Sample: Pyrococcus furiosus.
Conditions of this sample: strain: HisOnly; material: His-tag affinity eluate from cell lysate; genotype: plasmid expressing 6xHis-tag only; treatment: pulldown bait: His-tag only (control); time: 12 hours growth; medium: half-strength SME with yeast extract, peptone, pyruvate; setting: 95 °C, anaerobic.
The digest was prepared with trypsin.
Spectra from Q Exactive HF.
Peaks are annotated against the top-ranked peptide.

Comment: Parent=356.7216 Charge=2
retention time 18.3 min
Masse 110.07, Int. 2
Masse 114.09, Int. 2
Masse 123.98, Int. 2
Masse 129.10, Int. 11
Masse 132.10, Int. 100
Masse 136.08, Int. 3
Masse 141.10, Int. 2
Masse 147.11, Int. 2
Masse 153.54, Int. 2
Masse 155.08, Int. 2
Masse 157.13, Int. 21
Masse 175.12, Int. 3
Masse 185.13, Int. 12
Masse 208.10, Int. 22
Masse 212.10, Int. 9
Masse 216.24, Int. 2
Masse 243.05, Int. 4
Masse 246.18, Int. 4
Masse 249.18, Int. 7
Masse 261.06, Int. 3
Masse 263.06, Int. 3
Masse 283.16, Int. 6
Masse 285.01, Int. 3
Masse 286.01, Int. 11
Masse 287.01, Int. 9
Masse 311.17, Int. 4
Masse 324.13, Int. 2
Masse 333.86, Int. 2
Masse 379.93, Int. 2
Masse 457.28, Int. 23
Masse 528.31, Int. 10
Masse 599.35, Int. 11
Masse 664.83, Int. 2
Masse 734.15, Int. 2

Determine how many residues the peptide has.
7 amino acid residues.

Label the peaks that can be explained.
y1 +K (147.11); y2 +V (246.18); y4 +PN (457.28); y5 +A (528.31); y6 +A (599.35); b2 +LA (185.13); y1-H2O (129.10); a2 (157.13); int(PNV) (311.17)

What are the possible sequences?
LAAPNVK
Chance of being right: 99%
Alternatives: n/a

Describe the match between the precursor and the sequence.
The calculated value is m/z 356.7212, and the resulting error is +1.0 ppm.

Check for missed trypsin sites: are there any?
No missed cleavages.

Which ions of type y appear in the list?
y1, y2, y4, y5 and y6.

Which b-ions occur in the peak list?
b2.